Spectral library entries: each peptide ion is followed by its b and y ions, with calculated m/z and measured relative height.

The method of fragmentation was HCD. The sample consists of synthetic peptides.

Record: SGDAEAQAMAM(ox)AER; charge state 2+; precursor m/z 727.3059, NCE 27
145.061 [10] "b2"
175.119 [22] "y1"
260.088 [61] "b3"
304.162 [8] "y2"
331.125 [37] "b4"
375.199 [14] "y3"
460.167 [45] "b5"
522.234 [17] "y4"
531.205 [21] "b6"
593.271 [54] "y5"
659.263 [18] "b7"
724.312 [58] "y6"
730.300 [18] "b8"
795.349 [100] "y7"
923.407 [86] "y8"
994.444 [96] "y9"
1123.487 [35] "y10"

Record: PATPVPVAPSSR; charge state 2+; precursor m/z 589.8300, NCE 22
169.097 [23] "b2"
175.119 [1] "y1"
270.145 [80] "b3"
349.183 [1] "y3"
357.201 [20] "y7²⁺"
367.198 [1] "b4"
406.735 [2] "y8²⁺"
446.236 [7] "y4"
455.261 [25] "y9²⁺"
466.266 [35] "b5"
505.785 [49] "y10²⁺"
517.273 [5] "y5"
541.304 [1] "y11²⁺"
563.319 [1] "b6"
616.341 [1] "y6"
662.387 [2] "b7"
713.394 [86] "y7"
733.424 [3] "b8"
812.462 [5] "y8"
909.515 [100] "y9"
1010.563 [12] "y10"
1081.600 [4] "y11"

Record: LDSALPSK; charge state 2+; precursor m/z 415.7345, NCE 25
147.113 [12] "y1"
229.118 [54] "b2"
234.145 [4] "y2"
316.150 [4] "b3"
331.198 [59] "y3"
359.193 [3] "y7²⁺"
387.187 [6] "b4"
444.282 [17] "y4"
500.271 [5] "b5"
515.319 [7] "y5"
602.351 [100] "y6"
717.378 [73] "y7"

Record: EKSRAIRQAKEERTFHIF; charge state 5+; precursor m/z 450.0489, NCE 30
166.086 [100] "y1"
279.170 [19] "y2"
410.727 [3] "y6²⁺"
433.249 [2] "b11³⁺"
475.248 [11] "y7²⁺"
520.802 [5] "b9²⁺"
561.980 [11] "b14³⁺"
584.849 [4] "b10²⁺"
611.003 [28] "b15³⁺"
649.370 [5] "b11²⁺"
656.689 [47] "b16³⁺"
713.892 [6] "b12²⁺"

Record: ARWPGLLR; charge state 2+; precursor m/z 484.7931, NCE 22
175.119 [100] "y1"
228.146 [57] "b2"
288.203 [22] "y2"
371.224 [25] "y6²⁺"
414.225 [25] "b3"
555.361 [61] "y5"
681.383 [29] "b6"
741.441 [83] "y6"
794.467 [89] "b7"